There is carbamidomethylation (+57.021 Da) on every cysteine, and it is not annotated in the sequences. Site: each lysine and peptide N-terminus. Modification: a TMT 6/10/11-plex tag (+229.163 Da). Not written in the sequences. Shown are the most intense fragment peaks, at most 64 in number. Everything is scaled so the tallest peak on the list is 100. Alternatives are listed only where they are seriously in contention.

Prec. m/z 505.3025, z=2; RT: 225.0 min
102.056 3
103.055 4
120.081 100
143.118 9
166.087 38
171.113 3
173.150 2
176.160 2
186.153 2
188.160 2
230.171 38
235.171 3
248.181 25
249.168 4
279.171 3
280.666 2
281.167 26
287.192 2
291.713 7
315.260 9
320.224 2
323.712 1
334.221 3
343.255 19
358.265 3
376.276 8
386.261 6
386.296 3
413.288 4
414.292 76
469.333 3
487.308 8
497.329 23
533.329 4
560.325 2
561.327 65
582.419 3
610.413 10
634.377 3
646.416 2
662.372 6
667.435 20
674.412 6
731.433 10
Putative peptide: LAM(ox)IGIF (0.35) or LAM(ox)IGLF (0.30) or LAM(ox)LGLF (0.30)
The I/L forms fit the peaks equally well.
Measured neutral mass: 1008.590 Da
Ion assignments (best match): imm F at 120.081, int(IG-CO) at 143.118, y1 at 166.087, int(IG) at 171.113, whole tag at 230.171, y2 at 279.171, a1 at 315.260, b1 at 343.255, a2 at 386.296, b2 at 414.292, b3-CH4SO at 497.329, a3 at 533.329, b3 at 561.327, b4-CH4SO at 610.413, a4 at 646.416, b5-CH4SO at 667.435, b4 at 674.412, b5 at 731.433

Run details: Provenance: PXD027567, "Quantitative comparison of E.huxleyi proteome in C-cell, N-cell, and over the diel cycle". Sample source (organism): Emiliania huxleyi. The proteins were cleaved with trypsin. Note that the data were acquired on Q Exactive HF with HCD fragmentation.